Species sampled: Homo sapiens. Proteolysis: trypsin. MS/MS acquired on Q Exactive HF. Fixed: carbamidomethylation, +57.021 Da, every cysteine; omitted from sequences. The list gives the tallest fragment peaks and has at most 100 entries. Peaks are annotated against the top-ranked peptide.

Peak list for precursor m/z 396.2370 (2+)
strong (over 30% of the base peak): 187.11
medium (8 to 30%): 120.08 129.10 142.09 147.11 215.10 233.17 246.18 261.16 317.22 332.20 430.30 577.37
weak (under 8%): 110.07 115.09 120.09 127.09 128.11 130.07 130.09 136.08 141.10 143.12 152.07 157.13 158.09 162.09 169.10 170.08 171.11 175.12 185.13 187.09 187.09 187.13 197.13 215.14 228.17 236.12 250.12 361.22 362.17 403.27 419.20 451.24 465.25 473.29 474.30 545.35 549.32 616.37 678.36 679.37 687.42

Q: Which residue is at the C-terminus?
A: Lysine [K].

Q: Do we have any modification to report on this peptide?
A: No, none to report.

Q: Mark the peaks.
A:
* 147.11 = y1
* 246.18 = y2
* 317.22 = y3
* 430.30 = y4
* 577.37 = y5
* 215.10 = b2
* 362.17 = b3
* 129.10 = y1-H2O
* 130.09 = y1-NH3
* 228.17 = y2-H2O
* 187.11 = a2
* 143.12 = internal AV-CO
* 157.13 = internal IA-CO
* 171.11 = internal AV
* 185.13 = internal IA
* 233.17 = internal FI-CO
* 261.16 = internal FI
* 332.20 = internal FIA
* 120.08 = F immonium

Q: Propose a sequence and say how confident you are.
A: DVFIAVK - 99%

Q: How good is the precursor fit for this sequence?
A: Computed m/z 396.2367, giving +0.7 ppm error.

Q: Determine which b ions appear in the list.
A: b2 and b3.

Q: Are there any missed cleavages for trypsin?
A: Count: 0.

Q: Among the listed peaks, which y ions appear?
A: y1, y2, y3, y4 and y5.